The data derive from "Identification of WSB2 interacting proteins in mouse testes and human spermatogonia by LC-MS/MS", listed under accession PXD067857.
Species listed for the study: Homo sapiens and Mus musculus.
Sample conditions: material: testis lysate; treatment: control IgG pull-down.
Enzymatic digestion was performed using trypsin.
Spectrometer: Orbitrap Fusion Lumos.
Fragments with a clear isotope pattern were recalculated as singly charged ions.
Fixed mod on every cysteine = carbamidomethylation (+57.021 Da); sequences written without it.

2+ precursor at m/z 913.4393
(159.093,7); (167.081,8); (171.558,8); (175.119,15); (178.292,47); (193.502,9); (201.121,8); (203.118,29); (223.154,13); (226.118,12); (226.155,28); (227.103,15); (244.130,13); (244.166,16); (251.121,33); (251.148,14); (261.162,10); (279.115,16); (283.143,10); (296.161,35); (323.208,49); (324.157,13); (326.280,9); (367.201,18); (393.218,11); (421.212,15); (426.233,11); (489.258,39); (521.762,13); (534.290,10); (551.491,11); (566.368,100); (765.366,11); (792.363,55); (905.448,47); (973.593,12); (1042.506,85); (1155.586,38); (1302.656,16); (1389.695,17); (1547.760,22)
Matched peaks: 175.12: y1 +R, 489.26: y3 +QW, 792.36: y6 +TSD, 905.45: y7 +L, 1042.51: y8 +H, 521.76: y8^2, 1155.59: y9 +L, 1302.66: y10 +F, 1389.70: y11 +S, 1547.76: y13 +AS, 279.12: b2 +FM, 251.12: a2, 223.15: internal LH-CO, 251.15: internal LH, 261.16: internal FL, 159.09: imm W
Ranking:
1) FMASSFLHLTSDQWR	high
Modified residues: none; Molecular formula: C83H120N22O23S; Monoisotopic mass: 1824.8617 Da; Error: +1.3 ppm; Share of listed intensity explained: 46%; Bond coverage: 9 of 14; Neutral mass: 1824.864 Da; Residues whose order the peaks leave open: F1-M2, A3-S4, T10-D12, Q13-W14